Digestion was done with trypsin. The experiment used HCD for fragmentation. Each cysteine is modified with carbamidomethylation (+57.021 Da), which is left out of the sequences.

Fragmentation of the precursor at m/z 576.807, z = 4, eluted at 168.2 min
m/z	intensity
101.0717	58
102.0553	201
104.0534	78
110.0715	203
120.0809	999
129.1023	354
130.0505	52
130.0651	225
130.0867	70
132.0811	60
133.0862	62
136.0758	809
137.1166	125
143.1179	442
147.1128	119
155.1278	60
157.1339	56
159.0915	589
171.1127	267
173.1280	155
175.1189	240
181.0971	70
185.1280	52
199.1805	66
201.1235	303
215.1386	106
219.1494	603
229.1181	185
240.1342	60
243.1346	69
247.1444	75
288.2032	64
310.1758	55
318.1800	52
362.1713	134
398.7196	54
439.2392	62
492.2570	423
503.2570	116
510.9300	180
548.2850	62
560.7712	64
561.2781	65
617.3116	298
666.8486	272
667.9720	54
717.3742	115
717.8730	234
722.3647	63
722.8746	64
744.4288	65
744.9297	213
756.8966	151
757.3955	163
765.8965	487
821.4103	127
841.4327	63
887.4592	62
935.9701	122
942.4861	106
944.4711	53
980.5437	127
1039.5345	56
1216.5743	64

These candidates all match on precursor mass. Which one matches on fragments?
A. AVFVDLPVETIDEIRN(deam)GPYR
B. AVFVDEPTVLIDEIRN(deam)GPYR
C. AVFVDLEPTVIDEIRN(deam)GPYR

Best fit: C
Totals of matched b and y ions: 8 for A, 8 for B and 12 for C.

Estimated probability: 99%
Annotated peaks: imm. E 102.0553; imm. F 120.0809; imm. Y 136.0758; a2 143.1179; b2 171.1127; internal TV-CO 173.1280; y1 175.1189; internal TV 201.1235; internal LE-CO 215.1386; internal VF-CO 219.1494; internal DL 229.1181; internal LE 243.1346; internal VF 247.1444; b3 318.1800; internal FVD 362.1713; y4 492.2570; y8^2 503.2570; y13^3 510.9300; y9^2 560.7712; y9^2+i 561.2781; y10^2 617.3116; y11^2 666.8486; y12^2 717.3742; y13-H2O^2 756.8966; y13-H2O^2+i 757.3955; y13^2 765.8965; y14-H2O^2 821.4103; y16-NH3^2 935.9701; y16^2 944.4711